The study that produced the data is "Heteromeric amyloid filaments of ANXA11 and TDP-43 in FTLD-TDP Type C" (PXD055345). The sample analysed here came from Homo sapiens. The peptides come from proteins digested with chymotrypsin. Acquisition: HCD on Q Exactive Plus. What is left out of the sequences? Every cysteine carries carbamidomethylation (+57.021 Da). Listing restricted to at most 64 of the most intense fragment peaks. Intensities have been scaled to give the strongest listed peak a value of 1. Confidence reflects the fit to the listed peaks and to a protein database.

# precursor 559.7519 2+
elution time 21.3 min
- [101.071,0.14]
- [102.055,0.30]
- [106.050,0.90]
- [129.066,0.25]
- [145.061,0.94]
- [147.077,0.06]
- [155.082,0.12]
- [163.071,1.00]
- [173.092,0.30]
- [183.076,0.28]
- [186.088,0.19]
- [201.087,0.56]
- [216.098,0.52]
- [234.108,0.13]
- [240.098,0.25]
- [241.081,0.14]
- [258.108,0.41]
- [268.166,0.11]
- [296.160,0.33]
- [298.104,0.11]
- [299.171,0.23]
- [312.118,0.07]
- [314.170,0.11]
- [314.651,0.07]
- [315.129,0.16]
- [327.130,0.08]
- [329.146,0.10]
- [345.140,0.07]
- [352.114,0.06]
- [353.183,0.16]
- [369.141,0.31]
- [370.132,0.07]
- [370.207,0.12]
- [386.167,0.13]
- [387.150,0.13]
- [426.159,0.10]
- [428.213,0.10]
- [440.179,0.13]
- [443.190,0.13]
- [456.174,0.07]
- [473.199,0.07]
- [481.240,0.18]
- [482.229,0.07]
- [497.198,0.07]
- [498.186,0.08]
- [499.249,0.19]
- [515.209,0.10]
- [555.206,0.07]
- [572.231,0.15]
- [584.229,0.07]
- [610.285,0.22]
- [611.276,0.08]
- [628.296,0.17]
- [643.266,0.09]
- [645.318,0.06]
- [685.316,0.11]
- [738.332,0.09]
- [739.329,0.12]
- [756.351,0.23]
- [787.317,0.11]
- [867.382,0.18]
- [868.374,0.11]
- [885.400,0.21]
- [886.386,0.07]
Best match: EALGQEQEAGS [0.99]
Calculated monoisotopic mass: 1117.4887 Da; Precursor error: +0.4 ppm; Intensity explained: 83%; Bond coverage: 8 of 10; Protein match: PRA1 family protein 2 (PRAF2, O60831); Residues the ladder does not order: E1-A2, G4-Q5
Assigned peaks:
immonium Q 101.07
a1 102.06
y1 106.05
internal AG 129.07
y2-H2O 145.06
y2 163.07
a2 173.09
b2-H2O 183.08
internal GQ 186.09
b2 201.09
y3-H2O 216.10
y3 234.11
internal QE-H2O 240.10
internal QE 258.11
b3-H2O 296.16
internal LGQ 299.17
b3 314.17
internal GQE 315.13
internal QEA 329.15
y4-H2O 345.14
b4-H2O 353.18
internal EQE-H2O 369.14
internal ALGQ 370.21
internal QEQ 386.17
internal EQE 387.15
internal LGQE 428.21
internal GQEQ 443.19
y5-H2O 473.20
b5-H2O 481.24
b5-NH3 482.23
b5 499.25
internal QEQE 515.21
b6-H2O 610.29
b6 628.30
b7-NH3 739.33
b7 756.35
y8-H2O 787.32
b8-H2O 867.38
b8-NH3 868.37
b8 885.40